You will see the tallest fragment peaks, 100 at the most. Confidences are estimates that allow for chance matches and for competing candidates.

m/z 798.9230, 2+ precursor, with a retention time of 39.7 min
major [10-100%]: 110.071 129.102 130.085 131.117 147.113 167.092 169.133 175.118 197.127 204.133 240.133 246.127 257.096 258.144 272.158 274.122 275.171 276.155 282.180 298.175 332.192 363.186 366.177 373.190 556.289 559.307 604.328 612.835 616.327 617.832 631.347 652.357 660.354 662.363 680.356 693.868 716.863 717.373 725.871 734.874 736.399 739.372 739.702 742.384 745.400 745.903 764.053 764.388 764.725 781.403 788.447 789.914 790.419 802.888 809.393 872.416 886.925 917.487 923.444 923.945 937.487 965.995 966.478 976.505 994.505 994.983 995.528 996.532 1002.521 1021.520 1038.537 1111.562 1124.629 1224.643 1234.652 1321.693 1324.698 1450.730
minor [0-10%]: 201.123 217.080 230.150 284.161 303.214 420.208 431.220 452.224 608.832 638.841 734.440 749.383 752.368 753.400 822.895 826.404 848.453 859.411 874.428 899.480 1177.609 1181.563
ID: LC[Carbamidomethyl]VLH[Carbamidomethyl]EKTPVSEK
Assignment confidence: 90%
Elemental formula: C69H117N19O22S | Error: -1.7 ppm | Bonds covered: 11 of 12 | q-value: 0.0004 | Neutral mass: 1595.831 Da
Assignments: 110.071 = immonium H | 129.102 = y1-18 | 130.085 = y1-17 | 147.113 = y1 | 169.133 = internal-PV-28 | 197.127 = internal-PV | 217.080 = internal-SE | 230.150 = internal-KT | 246.127 = a2 | 258.144 = y2-18 | 274.122 = b2 | 276.155 = y2 | 284.161 = internal-PVS | 298.175 = internal-TPV | 363.186 = y3 | 373.190 = b3 | 452.224 = internal-H[Carbamidomethyl]EK | 556.289 = y9^2 | 559.307 = y5 | 604.328 = y10-17^2 | 608.832 = b10-18^2 | 612.835 = y10^2 | 617.832 = b10^2 | 652.357 = a5 | 660.354 = y6 | 662.363 = y11^2 | 680.356 = b5 | 716.863 = b12-18^2 | 725.871 = b12^2 | 742.384 = y12^2 | 781.403 = a6 | 788.447 = y7 | 789.914 = precursor-18^2 | 790.419 = precursor-17^2 | 809.393 = b6 | 899.480 = y8-18 | 917.487 = y8 | 937.487 = b7 | 1021.520 = b8-17 | 1038.537 = b8 | 1111.562 = y9 | 1224.643 = y10 | 1234.652 = b10 | 1321.693 = b11 | 1450.730 = b12

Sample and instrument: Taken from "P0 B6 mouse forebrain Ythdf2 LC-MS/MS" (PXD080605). This one is from Mus musculus. Conditions of this sample: strain: C57BL/6; material: forebrain; time: postnatal day 0; genotype: wild type; treatment: Ythdf2 antibody pull-down; extract: co-immunoprecipitation, in-gel digest. The protease used was trypsin. Spectra were acquired by HCD fragmentation; the instrument was Q Exactive Plus.